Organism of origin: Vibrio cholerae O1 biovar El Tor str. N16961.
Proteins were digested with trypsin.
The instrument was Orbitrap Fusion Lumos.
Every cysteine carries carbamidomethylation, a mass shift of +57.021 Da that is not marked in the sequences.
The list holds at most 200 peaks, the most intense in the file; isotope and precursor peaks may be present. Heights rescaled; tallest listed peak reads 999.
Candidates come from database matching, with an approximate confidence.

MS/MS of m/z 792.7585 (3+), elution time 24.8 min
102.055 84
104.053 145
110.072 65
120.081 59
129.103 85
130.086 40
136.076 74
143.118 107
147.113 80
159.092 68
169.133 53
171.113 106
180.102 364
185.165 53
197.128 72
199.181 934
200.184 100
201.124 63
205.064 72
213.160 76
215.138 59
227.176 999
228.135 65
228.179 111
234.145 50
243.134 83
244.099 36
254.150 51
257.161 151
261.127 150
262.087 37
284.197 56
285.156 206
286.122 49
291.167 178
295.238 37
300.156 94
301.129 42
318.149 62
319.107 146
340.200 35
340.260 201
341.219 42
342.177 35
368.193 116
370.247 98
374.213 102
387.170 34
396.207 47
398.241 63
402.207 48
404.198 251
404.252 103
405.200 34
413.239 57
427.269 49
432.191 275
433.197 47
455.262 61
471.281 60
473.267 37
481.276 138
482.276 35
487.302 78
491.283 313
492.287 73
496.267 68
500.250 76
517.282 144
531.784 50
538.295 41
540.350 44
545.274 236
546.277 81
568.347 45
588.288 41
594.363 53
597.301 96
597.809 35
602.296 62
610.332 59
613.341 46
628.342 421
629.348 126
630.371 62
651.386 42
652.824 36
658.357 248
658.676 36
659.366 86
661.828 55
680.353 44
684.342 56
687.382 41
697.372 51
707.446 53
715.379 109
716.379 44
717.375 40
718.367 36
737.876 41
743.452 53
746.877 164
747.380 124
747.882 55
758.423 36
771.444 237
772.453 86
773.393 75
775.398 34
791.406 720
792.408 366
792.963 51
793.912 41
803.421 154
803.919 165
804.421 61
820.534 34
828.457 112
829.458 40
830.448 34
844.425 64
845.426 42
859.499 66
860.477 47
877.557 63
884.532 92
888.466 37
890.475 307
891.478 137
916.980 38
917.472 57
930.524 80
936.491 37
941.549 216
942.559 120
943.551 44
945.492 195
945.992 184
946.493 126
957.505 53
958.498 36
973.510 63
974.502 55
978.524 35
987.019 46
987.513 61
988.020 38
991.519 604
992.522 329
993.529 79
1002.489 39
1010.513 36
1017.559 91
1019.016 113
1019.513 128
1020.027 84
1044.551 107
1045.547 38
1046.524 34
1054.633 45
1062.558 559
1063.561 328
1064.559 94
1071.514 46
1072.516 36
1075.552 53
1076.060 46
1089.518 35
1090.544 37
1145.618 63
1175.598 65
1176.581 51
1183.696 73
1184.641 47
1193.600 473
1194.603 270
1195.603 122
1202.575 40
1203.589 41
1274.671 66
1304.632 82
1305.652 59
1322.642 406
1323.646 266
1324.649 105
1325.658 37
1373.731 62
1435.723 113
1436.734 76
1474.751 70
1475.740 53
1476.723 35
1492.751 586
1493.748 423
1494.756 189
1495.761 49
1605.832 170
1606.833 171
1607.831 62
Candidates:
#1 LLIM(ox)GGGIIGLEMATVYHSLGSK - confident
Mods: oxidation on M4; Theoretical neutral mass: 2375.2593 Da; Precursor error: -2.4 ppm; Intensity explained: 70%; Bond coverage: 21 of 22; Protein's organism: Vibrio cholerae; Observed mass: 2375.254 Da; Order not shown by the fragments: none
What each peak is: 102.055 imm(E) | 104.053 imm(M) | 110.072 imm(H) | 129.103 y1-H2O+ | 130.086 y1-NH3+ | 136.076 imm(Y) | 143.118 internal-GI-CO | 147.113 y1+ | 171.113 internal-GI | 199.181 a2+ | 200.184 a2+ iso1 | 201.124 internal-TV | 205.064 internal-M(ox)G | 215.138 internal-LE-CO | 227.176 b2+ | 228.135 internal-GGI | 228.179 b2+ iso1 | 234.145 y2+ | 243.134 internal-LE | 261.127 internal-IM(ox) | 262.087 internal-M(ox)GG | 284.197 internal-GII | 285.156 internal-GGGI | 291.167 y3+ | 300.156 internal-GLE | 301.129 internal-YH | 318.149 internal-IM(ox)G | 319.107 internal-M(ox)GGG | 340.260 b3+ | 341.219 internal-GGII | 374.213 internal-LIM(ox) | 396.207 y7++ | 404.252 y4+ | 413.239 internal-IGLE | 473.267 y5-H2O+ | 491.283 y5+ | 492.287 y5+ iso1 | 496.267 y9++ | 531.784 y10++ | 594.363 b7-CH4SO+ | 597.301 y11++ | 610.332 y6-H2O+ | 628.342 y6+ | 629.348 y6+ iso1 | 652.824 y12-H2O++ | 658.357 b7+ | 659.366 b7+ iso1 | 661.828 y12++ | 707.446 b8-CH4SO+ | 717.375 y21+++ | 718.367 y13++ | 737.876 y14-H2O++ | 743.452 a8+ | 746.877 y14++ | 747.380 y14++ iso1 | 747.882 y14++ iso2 | 771.444 b8+ | 772.453 b8+ iso1 | 773.393 y7-H2O+ | 803.421 y15++ | 803.919 y15++ iso1 | 804.421 y15++ iso2 | 820.534 b9-CH4SO+ | 877.557 b10-CH4SO+ | 884.532 b9+ | 888.466 y17++ | 890.475 y8+ | 891.478 y8+ iso1 | 916.980 y18++ | 936.491 y19-H2O++ | 941.549 b10+ | 942.559 b10+ iso1 | 945.492 y19++ | 945.992 y19++ iso1 | 946.493 y19++ iso2 | 973.510 y9-H2O+ | 987.019 b19++ | 987.513 b19++ iso1 | 988.020 b19++ iso2 | 991.519 y9+ | 992.522 y9+ iso1 | 993.529 y9+ iso2 | 1019.016 y20++ | 1019.513 y20++ iso1 | 1044.551 y10-H2O+ | 1045.547 y10-H2O+ iso1 | 1054.633 b11+ | 1062.558 y10+ | 1063.561 y10+ iso1 | 1064.559 y10+ iso2 | 1075.552 y21++ | 1076.060 y21++ iso1 | 1175.598 y11-H2O+ | 1176.581 y11-NH3+ | 1193.600 y11+ | 1194.603 y11+ iso1 | 1195.603 y11+ iso2 | 1304.632 y12-H2O+ | 1322.642 y12+ | 1323.646 y12+ iso1 | 1324.649 y12+ iso2 | 1325.658 y12+ iso3 | 1435.723 y13+ | 1436.734 y13+ iso1 | 1474.751 y14-H2O+ | 1492.751 y14+ | 1493.748 y14+ iso1 | 1494.756 y14+ iso2 | 1495.761 y14+ iso3 | 1605.832 y15+ | 1606.833 y15+ iso1 | 1607.831 y15+ iso2
Likely also present: LVVEQSATVEEIIR [z=2] - 213.160 b2+ | 930.524 y8+ | 1017.559 y9+ | 1145.618 y10+ | 1373.731 y12+